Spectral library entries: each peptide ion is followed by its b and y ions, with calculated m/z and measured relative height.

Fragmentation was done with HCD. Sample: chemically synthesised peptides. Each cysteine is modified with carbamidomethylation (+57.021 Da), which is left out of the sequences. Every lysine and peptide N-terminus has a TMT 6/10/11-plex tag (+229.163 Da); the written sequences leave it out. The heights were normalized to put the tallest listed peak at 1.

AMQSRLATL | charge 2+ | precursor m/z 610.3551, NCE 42
919.503 [0.40] y8
788.462 [0.15] y7
660.404 [0.15] y6
647.338 [0.29] b4
573.372 [0.11] y5
560.306 [1.00] b3
544.808 [0.10] b8^2
494.284 [0.18] b7^2
458.765 [0.11] b6^2
432.248 [0.79] b2
402.223 [0.71] b5^2
301.207 [0.72] b1
233.150 [0.40] y2
132.102 [0.14] y1

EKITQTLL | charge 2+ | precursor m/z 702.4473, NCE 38
1159.709 [0.02] b6
1058.661 [0.04] b5
1045.682 [0.02] y7
930.602 [0.03] b4
829.555 [0.04] b3
716.471 [0.05] b2
636.900 [0.30] b7^2
580.358 [1.00] b6^2
529.834 [0.65] b5^2
465.805 [0.22] b4^2
359.213 [0.06] b1
245.186 [0.04] y2

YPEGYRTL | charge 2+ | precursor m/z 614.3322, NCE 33
839.414 [0.13] b5
835.431 [1.00] y7
738.378 [0.04] y6
676.350 [0.21] b4
619.329 [0.33] b3
609.336 [0.34] y5
548.785 [0.15] b7^2
498.261 [0.41] b6^2
418.219 [0.06] y7^2
393.234 [0.82] b1
389.251 [0.02] y3
233.150 [0.15] y2
132.102 [0.02] y1

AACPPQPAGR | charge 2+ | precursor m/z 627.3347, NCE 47
953.462 [0.12] y9
882.425 [0.08] y8
854.439 [0.05] b6
722.394 [0.36] y7
629.328 [0.06] b4
625.342 [0.11] y6
532.275 [1.00] b3
400.230 [0.38] y4
372.244 [0.44] b2
301.207 [0.47] b1
175.119 [0.34] y1